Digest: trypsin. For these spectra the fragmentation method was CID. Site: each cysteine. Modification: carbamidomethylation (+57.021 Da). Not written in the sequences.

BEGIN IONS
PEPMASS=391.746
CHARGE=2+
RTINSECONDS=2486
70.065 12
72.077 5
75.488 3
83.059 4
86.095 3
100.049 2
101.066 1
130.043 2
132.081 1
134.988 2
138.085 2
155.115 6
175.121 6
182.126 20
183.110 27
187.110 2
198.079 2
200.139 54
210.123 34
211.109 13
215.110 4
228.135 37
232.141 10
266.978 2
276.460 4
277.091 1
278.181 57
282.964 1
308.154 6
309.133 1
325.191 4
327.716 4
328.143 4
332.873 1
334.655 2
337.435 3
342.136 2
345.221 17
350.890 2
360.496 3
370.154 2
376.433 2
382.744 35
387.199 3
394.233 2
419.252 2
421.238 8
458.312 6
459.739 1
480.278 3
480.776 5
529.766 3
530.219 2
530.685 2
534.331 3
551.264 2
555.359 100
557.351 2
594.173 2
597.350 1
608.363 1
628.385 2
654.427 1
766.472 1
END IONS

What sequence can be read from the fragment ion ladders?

The 2+ precursor ion, m/z 391.746, has neutral mass 781.477 Da.

y series, reading in from the C-terminus, initial value water plus a proton (19.018):
y1 175.121: +156.103 = R
y2 232.141: +57.020 = G
y3 345.221: +113.080 = L/I
y4 458.312: +113.091 = L/I
y5 555.359: +97.047 = P
y6 654.427: +99.068 = V
From: last y ion; to: whole peptide (MH+); difference: 128.06 = Q

b-ion series, N-terminus onward, starting at 1.007 (a proton):
b2 228.135: +227.128 = a gap that fits A + R, or L/I + N, or Q + V (order open)
b3 325.191: +97.056 = P

Calculated mass 781.481 Da; matched peptide QVPIIGR. The ladders do not distinguish L from I.

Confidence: very high, 99%
Peak annotations: 70.065 is imm P; 86.095 is imm L/I; 175.121 is y1; 200.139 is a2; 210.123 is b2-H2O; 211.109 is b2-NH3; 215.110 is y2-NH3; 228.135 is b2; 232.141 is y2; 278.181 is y5 2+; 325.191 is b3; 327.716 is y6 2+; 345.221 is y3; 382.744 is prec-H2O 2+; 421.238 is b4-NH3; 458.312 is y4; 534.331 is b5-NH3; 555.359 is y5; 654.427 is y6